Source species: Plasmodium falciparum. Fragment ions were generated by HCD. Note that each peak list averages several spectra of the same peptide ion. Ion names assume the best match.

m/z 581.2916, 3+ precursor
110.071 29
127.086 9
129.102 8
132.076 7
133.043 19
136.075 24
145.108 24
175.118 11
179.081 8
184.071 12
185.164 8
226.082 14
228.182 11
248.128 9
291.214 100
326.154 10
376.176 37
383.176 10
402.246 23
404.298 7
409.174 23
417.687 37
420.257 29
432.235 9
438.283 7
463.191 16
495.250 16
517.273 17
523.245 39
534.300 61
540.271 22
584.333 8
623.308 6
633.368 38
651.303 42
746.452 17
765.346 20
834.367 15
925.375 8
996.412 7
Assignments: imm. C(cam) (133.043), intact tag (145.108), y(1) (291.214), b(2) (376.176), y(2)-H2O (402.246), y(2) (420.257), a(3) (495.250), y(3)-NH3 (517.273), b(3) (523.245), y(3) (534.300), a(4) (623.308), y(4) (633.368), b(4) (651.303), y(5) (746.452), b(5) (765.346), b(6) (925.375), b(7) (996.412)
Top hit: [+144.1021]-AC[+57.0215]FQNC[+57.0215]ALVNEK[+144.1021]
Match confidence: firm
Alternatives: n/a
Stretches of unproven order: A1-C2